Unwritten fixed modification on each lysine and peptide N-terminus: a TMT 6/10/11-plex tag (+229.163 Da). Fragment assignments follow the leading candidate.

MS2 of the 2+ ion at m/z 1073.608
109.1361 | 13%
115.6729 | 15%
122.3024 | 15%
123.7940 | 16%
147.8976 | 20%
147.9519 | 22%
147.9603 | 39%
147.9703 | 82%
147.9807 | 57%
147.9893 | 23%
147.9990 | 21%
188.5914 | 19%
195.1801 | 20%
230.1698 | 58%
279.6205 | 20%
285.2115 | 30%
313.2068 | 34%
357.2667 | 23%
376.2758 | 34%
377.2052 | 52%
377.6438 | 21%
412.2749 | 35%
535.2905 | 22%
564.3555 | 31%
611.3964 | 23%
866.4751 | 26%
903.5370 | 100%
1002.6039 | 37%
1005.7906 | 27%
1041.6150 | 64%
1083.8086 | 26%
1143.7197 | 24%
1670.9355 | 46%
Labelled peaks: y(1) = 376.28, y(3) = 564.36, y(6) = 903.54, y(7) = 1002.60, y(13) = 1670.94, b(1) = 377.21, b(2)-CH4SO = 412.27, precursor-CH4SO++ = 1041.62, cleaved tag = 230.17
Ranking: {"M[Oxidation]VPELDTIVPLESTK": 0.90}
Formula: C90[13C]8H166N18[15N]2O30S | Calculated monoisotopic mass: 2145.2009 Da | Explained intensity: 42% | Cleavages seen: 6 of 14 | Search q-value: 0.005 | Protein: Propionyl-CoA carboxylase beta chain, mitochondrial (PCCB, A0A8C0RHF3) | Protein positions: 322-336 | Species: Canis lupus | Observed mass: 2145.201 Da | Order not shown by the fragments: P3-I8, P10-E12, S13-T14

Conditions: Species of origin: Canis lupus familiaris. APEX2 biotin-phenol labelling, SP3 digestion with trypsin, TMT10plex labelling, high-pH fractionation into 6 fractions, nanoLC on Orbitrap Fusion Lumos, data-dependent acquisition. Digestion was done with trypsin. Spectra from Orbitrap Fusion Lumos.